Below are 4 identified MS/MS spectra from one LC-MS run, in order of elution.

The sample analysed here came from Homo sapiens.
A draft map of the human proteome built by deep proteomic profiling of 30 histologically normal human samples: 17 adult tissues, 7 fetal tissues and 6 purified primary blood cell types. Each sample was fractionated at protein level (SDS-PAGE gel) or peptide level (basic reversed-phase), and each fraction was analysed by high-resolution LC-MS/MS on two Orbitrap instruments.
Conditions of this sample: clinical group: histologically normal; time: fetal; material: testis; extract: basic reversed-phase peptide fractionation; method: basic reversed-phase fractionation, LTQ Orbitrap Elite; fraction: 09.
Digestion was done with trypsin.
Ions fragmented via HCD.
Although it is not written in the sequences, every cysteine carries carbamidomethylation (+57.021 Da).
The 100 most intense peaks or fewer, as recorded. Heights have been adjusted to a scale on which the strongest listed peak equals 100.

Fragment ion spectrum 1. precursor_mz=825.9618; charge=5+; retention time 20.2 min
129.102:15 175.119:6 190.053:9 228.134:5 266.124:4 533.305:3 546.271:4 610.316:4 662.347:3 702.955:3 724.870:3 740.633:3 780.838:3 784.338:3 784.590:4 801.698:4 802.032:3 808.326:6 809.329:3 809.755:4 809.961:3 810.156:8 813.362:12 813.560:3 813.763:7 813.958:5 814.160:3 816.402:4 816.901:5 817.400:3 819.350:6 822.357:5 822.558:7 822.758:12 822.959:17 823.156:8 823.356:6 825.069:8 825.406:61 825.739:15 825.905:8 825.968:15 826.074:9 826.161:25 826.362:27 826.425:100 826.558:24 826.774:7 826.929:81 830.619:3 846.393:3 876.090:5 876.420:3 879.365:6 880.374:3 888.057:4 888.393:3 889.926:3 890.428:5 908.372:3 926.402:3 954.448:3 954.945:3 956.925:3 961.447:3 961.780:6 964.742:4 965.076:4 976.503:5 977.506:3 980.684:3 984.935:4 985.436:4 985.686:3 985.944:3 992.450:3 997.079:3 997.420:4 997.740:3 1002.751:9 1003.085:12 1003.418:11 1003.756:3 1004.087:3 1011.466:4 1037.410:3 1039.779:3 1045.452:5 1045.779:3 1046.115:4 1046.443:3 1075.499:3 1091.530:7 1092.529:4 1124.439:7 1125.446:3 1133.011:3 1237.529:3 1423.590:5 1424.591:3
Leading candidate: [Acetyl]-M[Oxidation]NNKFDALKDDDSGDHDQNEENSTQKDGEKEKTER, 99%
Precursor error: -0.3 ppm
Share of listed intensity explained: 26%
Bond coverage: 17 of 34
Organism: Homo sapiens
Marked peaks: 822.959 precursor-NH3^5 13C2, 1003.085 y26+++ 13C, 822.758 precursor-NH3^5 13C, 1003.418 y26+++ 13C2, 190.053 b1+, 1002.751 y26+++, 823.156 precursor-NH3^5 13C3, 822.558 precursor-NH3^5, 1091.530 y9+, 879.365 b7+, 175.119 y1+, 808.326 b6+, 1045.452 y27+++, 822.357 precursor-H2O^5, 976.503 y8+, 890.428 y15++ 13C, 816.901 y14-H2O++ 13C, 816.402 y14-H2O++, 1046.115 y27+++ 13C2, 1092.529 y9+ 13C, 546.271 y9++, 610.316 y10++, 1011.466 y17++, 1045.779 y27+++ 13C, 1046.443 y27+++ 13C3, 992.450 b8+, 880.374 b7+ 13C, 889.926 y15++, 977.506 y8+ 13C, 1133.011 y19++, 1003.756 y26+++ 13C3, 533.305 y4+, 954.448 y16++, 817.400 y14-H2O++ 13C2, 724.870 y12++, 954.945 y16++ 13C, 662.347 y5+, 809.329 b6+ 13C, 1075.499 y18++

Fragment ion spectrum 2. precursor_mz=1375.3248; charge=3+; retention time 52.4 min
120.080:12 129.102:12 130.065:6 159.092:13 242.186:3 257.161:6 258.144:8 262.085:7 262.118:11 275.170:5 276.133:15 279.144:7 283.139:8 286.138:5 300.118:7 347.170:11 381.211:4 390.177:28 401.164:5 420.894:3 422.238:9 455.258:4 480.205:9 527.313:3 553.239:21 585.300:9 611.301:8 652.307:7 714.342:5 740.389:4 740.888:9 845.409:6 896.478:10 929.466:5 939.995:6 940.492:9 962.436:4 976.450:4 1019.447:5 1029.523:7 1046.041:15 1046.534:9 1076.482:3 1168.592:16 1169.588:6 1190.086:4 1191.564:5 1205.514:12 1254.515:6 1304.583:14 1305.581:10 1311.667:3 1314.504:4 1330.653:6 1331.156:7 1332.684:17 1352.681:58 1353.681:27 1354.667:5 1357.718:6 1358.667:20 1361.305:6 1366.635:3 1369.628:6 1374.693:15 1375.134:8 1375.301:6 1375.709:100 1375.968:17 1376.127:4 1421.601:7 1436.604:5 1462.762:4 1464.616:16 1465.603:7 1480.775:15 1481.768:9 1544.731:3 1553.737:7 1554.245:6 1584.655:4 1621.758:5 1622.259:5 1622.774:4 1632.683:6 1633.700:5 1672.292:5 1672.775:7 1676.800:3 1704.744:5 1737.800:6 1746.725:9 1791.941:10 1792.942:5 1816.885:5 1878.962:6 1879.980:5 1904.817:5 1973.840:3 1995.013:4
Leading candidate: [Carbamyl]-AFQYVETHGEVCPANWTPDSPTIKPSPAASKEYFQK, 99%
Precursor error: +2.5 ppm
Share of listed intensity explained: 60%
Bond coverage: 24 of 35
Organism: Homo sapiens
Marked peaks: 1352.681 y12+, 390.177 b3+, 1353.681 y12+ 13C, 553.239 b4+, 1168.592 y10+, 1464.616 b12+, 1480.775 y13+, 1046.041 y19++, 276.133 internal FQ, 1304.583 b11+, 159.092 imm W, 1205.514 b10+, 120.080 imm F, 129.102 y1-H2O+, 262.118 b2+, 896.478 y16++, 1305.581 b11+ 13C, 1791.941 y16+, 585.300 y4+, 1046.534 y19++ 13C, 422.238 y3+, 740.888 y13++, 940.492 y17++ 13C, 1746.725 b15+, 1481.768 y13+ 13C, 258.144 y2-NH3+, 283.139 internal PAN, 611.301 internal PDSPTI, 1553.737 b28-H2O++, 300.118 internal PDS, 1331.156 y24++ 13C, 652.307 b5+, 939.995 y17++, 1330.653 y24++, 1878.962 y17+, 1554.245 b28-H2O++ 13C, 257.161 y2-H2O+, 1369.628 precursor-NH3+++, 1632.683 b14+, 1169.588 y10+ 13C, 1672.292 y30++, 1879.980 y17+ 13C, 275.170 y2+, 1792.942 y16+ 13C, 286.138 internal GEV, 1019.447 b8+, 1621.758 y29++, 929.466 y7+, 714.342 y5+, 401.164 internal TPDS, 1622.259 y29++ 13C, 1622.774 y29++ 13C2, 1462.762 y13-H2O+, 455.258 internal PAASK, 242.186 internal IK, 1544.731 y28-NH3++, 1076.482 b9+

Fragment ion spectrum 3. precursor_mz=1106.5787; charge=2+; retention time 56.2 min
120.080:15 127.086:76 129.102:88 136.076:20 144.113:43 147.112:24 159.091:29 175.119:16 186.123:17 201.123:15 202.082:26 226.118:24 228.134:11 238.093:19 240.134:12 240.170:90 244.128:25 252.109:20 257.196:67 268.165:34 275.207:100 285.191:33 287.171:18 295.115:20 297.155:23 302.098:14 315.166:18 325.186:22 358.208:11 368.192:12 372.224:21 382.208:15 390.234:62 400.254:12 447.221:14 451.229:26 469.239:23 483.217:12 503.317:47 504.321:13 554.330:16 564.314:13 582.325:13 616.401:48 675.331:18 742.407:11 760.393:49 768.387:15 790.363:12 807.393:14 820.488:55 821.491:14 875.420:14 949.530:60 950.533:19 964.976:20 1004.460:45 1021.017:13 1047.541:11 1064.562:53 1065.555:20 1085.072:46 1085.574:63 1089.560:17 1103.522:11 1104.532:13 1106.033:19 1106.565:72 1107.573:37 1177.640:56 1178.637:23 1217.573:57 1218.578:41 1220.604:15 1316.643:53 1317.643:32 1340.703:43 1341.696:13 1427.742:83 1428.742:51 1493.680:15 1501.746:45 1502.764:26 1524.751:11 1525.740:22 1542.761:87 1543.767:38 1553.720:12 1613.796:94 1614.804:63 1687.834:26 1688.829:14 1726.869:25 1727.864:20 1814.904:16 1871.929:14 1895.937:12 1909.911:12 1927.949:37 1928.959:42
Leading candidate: [Carbamyl]-KLGGSLADSYLDEGFLLDKK, 99%
Precursor error: +0.2 ppm
Share of listed intensity explained: 60%
Bond coverage: 16 of 19
Organism: Homo sapiens
Marked peaks: 275.207 y2+, 1613.796 y14+, 129.102 y1-H2O+, 1542.761 y13+, 1427.742 y12+, 1106.565 precursor++, 257.196 a2+, 1614.804 y14+ 13C, 390.234 y3+, 949.530 y8+, 1177.640 y10+, 820.488 y7+, 1064.562 y9+, 1428.742 y12+ 13C, 616.401 y5+, 503.317 y4+, 1340.703 y11+, 144.113 a1+, 1928.959 y18+ 13C, 1543.767 y13+ 13C, 1927.949 y18+, 268.165 b2-NH3+, 285.191 b2+, 202.082 internal GGS, 1726.869 y15+, 244.128 internal DK, 147.112 y1+, 469.239 b5-NH3+, 1178.637 y10+ 13C, 325.186 b3-NH3+, 1525.740 y13-NH3+, 372.224 y3-H2O+, 136.076 imm Y, 1727.864 y15+ 13C, 950.533 y8+ 13C, 315.166 internal LGGS, 382.208 b4-NH3+, 120.080 imm F, 201.123 internal SL, 768.387 b8-NH3+, 447.221 internal EGFL, 821.491 y7+ 13C, 302.098 internal DEG, 807.393 y14++, 1341.696 y11+ 13C, 582.325 b6-NH3+, 504.321 y4+ 13C, 1021.017 y19++, 790.363 b15-NH3++, 228.134 internal LGG, 1524.751 y13-H2O+, 1047.541 y9-NH3+

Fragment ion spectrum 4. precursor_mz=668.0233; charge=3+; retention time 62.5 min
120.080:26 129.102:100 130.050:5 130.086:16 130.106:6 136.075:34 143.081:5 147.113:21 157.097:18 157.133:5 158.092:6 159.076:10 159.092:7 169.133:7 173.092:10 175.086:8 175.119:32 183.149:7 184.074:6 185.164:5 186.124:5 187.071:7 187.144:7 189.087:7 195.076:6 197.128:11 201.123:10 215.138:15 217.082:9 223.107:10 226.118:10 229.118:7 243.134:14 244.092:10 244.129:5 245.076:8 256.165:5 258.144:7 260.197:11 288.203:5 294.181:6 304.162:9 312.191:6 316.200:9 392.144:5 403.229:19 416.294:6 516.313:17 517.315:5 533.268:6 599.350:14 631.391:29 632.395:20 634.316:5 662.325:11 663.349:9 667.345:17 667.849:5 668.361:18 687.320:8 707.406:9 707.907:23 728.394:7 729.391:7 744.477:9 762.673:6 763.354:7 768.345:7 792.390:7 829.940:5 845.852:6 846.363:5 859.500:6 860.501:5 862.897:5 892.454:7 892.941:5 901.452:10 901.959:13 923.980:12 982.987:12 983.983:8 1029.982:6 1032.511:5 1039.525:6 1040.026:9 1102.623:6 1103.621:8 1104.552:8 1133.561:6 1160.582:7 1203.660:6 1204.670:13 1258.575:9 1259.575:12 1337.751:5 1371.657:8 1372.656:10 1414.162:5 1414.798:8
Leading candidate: [Carbamyl]-ITSDEPLTKDDIPVFLR, 99%
Precursor error: +3.1 ppm
Share of listed intensity explained: 33%
Bond coverage: 10 of 16
Organism: Homo sapiens
Marked peaks: 129.102 a1+, 175.119 y1+, 631.391 y5+, 120.080 imm F, 632.395 y5+ 13C, 157.097 b1+, 1259.575 b11+ 13C, 1372.656 b12+ 13C, 316.200 y5++, 1258.575 b11+, 707.406 y12++, 744.477 y6+, 1371.657 b12+, 258.144 b2+, 1203.660 y10+, 294.181 internal PLT-H2O, 312.191 internal PLT, 1102.623 y9+, 130.106 a1+ 13C, 859.500 y7+, 158.092 y1-NH3+, 860.501 y7+ 13C, 288.203 y2+